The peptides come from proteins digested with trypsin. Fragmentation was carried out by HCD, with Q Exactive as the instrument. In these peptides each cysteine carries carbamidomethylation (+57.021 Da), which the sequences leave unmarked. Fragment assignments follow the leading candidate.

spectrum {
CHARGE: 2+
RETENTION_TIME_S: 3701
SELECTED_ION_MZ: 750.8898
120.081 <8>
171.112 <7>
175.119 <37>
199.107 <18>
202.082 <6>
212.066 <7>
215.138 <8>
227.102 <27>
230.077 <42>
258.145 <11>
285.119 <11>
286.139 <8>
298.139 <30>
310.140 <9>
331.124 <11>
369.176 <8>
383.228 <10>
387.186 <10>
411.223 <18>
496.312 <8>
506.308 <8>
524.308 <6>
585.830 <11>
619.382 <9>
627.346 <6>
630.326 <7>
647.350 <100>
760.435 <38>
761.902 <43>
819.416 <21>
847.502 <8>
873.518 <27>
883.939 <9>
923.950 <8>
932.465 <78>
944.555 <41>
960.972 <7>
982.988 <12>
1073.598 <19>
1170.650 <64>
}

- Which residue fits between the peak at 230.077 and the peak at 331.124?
  Between the peaks lies a gap of 101.047, matching threonine (T), for which the residue mass is 101.048.

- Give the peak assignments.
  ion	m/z
immonium F	120.081
int TP-CO	171.112
y1	175.119
int TP	199.107
a2	202.082
b2-H2O	212.066
int PE	227.102
b2	230.077
int PEA	298.139
b3	331.124
int PEAL	411.223
int PEALL	524.308
y10++	585.830
y11-H2O++	627.346
y5-NH3	630.326
y5	647.350
y6	760.435
y7	873.518
y8	944.555
y9	1073.598
y10	1170.650

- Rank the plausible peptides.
  1. DNTPEALLPLFDR 0.99